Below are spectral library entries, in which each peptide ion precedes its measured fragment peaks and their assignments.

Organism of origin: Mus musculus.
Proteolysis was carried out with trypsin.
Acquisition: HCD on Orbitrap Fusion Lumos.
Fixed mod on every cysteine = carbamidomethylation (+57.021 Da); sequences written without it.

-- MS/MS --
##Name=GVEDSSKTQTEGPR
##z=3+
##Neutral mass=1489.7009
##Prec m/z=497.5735
- 129.102 (100) <a2>
- 130.086 (3)
- 147.112 (7)
- 157.097 (16) <b2>
- 175.119 (6) <y1>
- 178.265 (8)
- 197.165 (4)
- 216.135 (5) <int. SK>
- 227.067 (3)
- 242.186 (4)
- 272.171 (9) <y2>
- 329.192 (14) <y3>
- 383.117 (3)
- 458.238 (4) <y4>
- 458.747 (7) <y8++>
- 475.739 (6)
- 488.266 (6)
- 488.761 (6)
- 489.265 (7)
- 502.264 (5) <y9++>
- 545.777 (13) <y10++>
- 559.284 (12) <y5>
- 591.271 (3)
- 594.286 (4) <y11-H2O++>
- 603.290 (22) <y11++>
- 630.271 (4)
- 649.805 (4) <b13-H2O++>
- 658.807 (21) <b13++>
- 665.327 (6)
- 667.812 (39) <y12++>
- 687.346 (8) <y6>
- 688.328 (4)
- 752.361 (38)
- 770.382 (3) <y7-H2O>
- 776.407 (3)
- 788.387 (23) <y7>
- 847.425 (3)
- 865.444 (23)
- 916.488 (4) <y8>
- 1003.514 (3) <y9>
Confidence in the match: 99%

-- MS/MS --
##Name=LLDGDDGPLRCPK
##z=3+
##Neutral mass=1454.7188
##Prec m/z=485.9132
- 129.102 (45) <y1-H2O>
- 130.086 (15) <y1-NH3>
- 132.077 (23)
- 147.113 (36) <y1>
- 175.120 (15)
- 178.252 (12)
- 178.271 (21)
- 199.181 (64) <a2>
- 227.175 (23) <b2>
- 244.213 (11)
- 260.198 (23)
- 274.188 (22)
- 275.082 (14)
- 372.703 (24)
- 385.719 (9) <y6++>
- 414.229 (50) <y7++>
- 422.719 (17)
- 423.219 (26)
- 427.305 (13)
- 428.727 (22)
- 429.706 (11)
- 471.747 (18) <y8++>
- 476.284 (11)
- 520.353 (9)
- 557.771 (26) <y10++>
- 605.325 (13)
- 606.779 (11) <b11++>
- 608.387 (18)
- 609.398 (11)
- 615.282 (100) <y11++>
- 671.820 (45) <y12++>
- 694.412 (33)
- 695.421 (45)
- 696.420 (51)
- 719.414 (15)
- 728.338 (14)
- 744.395 (14)
- 827.459 (13) <y7>
- 856.448 (21)
- 866.432 (27)
Confidence in the match: 99%

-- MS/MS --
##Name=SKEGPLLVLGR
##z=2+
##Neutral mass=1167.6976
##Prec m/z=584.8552
- 120.080 (15)
- 126.924 (10)
- 129.102 (100)
- 136.076 (34)
- 153.058 (14)
- 156.008 (14)
- 175.119 (30) <y1>
- 178.151 (14)
- 178.256 (39)
- 178.275 (29)
- 210.026 (32)
- 215.139 (32)
- 216.136 (39) <b2>
- 226.118 (25)
- 233.995 (13)
- 235.654 (14)
- 244.130 (15)
- 244.167 (13)
- 272.174 (27)
- 345.179 (45) <b3>
- 345.225 (17) <y3>
- 363.507 (15)
- 444.291 (17) <y4>
- 460.230 (14)
- 566.287 (18)
- 767.526 (31) <y7>
- 810.470 (22)
- 824.539 (63) <y8>
- 925.493 (41)
- 953.576 (96) <y9>
Confidence in the match: 99%